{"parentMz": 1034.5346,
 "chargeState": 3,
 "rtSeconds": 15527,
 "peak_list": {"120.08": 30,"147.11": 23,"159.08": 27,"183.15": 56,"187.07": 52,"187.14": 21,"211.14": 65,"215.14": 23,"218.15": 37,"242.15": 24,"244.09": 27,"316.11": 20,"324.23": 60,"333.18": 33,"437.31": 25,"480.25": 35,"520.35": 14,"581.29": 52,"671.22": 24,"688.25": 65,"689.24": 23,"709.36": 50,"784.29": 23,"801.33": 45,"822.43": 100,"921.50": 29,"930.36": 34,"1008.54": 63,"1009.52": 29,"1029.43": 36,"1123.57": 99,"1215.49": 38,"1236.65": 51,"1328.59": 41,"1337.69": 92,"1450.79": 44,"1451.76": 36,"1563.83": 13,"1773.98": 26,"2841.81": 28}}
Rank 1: DAEENEIEVEGLPLLITLDSVLQTFDAK [almost certain]
Chemical formula: C137H221N31O50; Error: +3.7 ppm; Cleavages seen: 21 of 27; From protein: Sacsin (SACS, Q9NZJ4); Residues: 3142-3169; Order taken from the database: D1-A2, E4-E6, E10-G11, P13-L15
Annotated peaks: y(1) (147.11), y(2) (218.15), y(3) (333.18), y(4) (480.25), y(5) (581.29), y(6) (709.36), y(7) (822.43), y(8) (921.50), y(9) (1008.54), y(10) (1123.57), y(11) (1236.65), y(12) (1337.69), y(13) (1450.79), y(16) (1773.98), b(2) (187.07), b(3) (316.11), b(6) (688.25), b(7) (801.33), b(8) (930.36), b(9) (1029.43), b(11) (1215.49), b(12) (1328.59), b(6)-NH3 (671.22), b(7)-NH3 (784.29), a(2) (159.08), internal LP-CO (183.15), internal IT-CO (187.14), internal LP (211.14), internal IT (215.14), internal LQ (242.15), internal EN (244.09), internal LPL (324.23), internal LPLL (437.31), immonium F (120.08)

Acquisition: The specimen is from Homo sapiens. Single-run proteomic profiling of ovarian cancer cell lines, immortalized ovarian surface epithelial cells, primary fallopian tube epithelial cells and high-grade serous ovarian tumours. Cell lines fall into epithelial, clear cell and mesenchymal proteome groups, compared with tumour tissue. Sample conditions: material: cell line; strain: TOV112DR. The sample was digested using trypsin. Fragmentation type: HCD.